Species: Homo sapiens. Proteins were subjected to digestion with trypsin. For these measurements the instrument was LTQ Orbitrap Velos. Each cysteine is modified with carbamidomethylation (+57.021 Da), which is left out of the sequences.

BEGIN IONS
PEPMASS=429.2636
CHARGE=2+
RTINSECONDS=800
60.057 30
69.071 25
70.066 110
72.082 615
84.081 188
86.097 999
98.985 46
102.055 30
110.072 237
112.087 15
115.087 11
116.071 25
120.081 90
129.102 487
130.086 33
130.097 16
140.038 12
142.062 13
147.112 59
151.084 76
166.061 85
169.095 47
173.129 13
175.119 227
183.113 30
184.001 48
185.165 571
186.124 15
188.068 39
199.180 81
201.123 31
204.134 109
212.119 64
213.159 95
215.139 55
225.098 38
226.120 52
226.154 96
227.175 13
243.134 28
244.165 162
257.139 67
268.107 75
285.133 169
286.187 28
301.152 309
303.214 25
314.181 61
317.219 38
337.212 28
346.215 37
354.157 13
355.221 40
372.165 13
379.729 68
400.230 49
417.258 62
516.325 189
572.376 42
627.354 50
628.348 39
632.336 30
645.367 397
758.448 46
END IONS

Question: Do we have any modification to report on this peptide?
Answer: None to report.

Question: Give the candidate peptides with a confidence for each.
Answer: VIENVKR
Chance of being right: 90%

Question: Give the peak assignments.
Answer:
V immonium	72.08
K-17 immonium	84.08
L/I immonium	86.10
E immonium	102.06
R-17 immonium	112.09
y1	175.12
a2	185.17
b2	213.16
IE-28 internal	215.14
IE internal	243.13
y2-17	286.19
y2	303.21
y5-18^2	314.18
y6^2	379.73
y4	516.33
y5-18	627.35
y5	645.37
y6	758.45

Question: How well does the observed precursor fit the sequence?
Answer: Calculated m/z 429.2638 implies an error of -0.5 ppm.

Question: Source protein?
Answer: Zinc finger SWIM domain-containing protein 8 (ZSWIM8, A7E2V4), residues 455 to 461.